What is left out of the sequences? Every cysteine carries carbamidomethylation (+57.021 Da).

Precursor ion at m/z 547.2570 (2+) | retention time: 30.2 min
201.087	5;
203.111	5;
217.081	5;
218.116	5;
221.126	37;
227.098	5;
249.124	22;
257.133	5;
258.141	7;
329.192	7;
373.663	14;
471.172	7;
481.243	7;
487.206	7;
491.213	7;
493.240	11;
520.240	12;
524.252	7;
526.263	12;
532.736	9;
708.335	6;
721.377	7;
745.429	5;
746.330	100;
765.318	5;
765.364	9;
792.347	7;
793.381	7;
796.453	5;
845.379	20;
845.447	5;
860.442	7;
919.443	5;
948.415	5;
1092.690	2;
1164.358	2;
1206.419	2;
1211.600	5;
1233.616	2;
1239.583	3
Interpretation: TFVPEQCGR
Match probability: 85%
Runners-up: none
Calculated monoisotopic mass: 1092.5022 Da
Stretches of unproven order: T1-F2, P4-E5, Q6-R9
Marked peaks: a2 at 221.126, b2 at 249.124, y6^2+ at 373.663, y4 at 520.240, y6 at 746.330, y7 at 845.379

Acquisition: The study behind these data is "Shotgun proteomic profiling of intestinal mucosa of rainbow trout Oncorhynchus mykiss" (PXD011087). The biological source of the sample is Oncorhynchus mykiss. Recorded for this sample: material: posterior intestinal mucosa; treatment: mock exposure (sterile tryptic soya broth); time: 3 days post exposure; extract: FASP tryptic digest. The enzyme used for digestion was trypsin. MS used: TripleTOF 5600.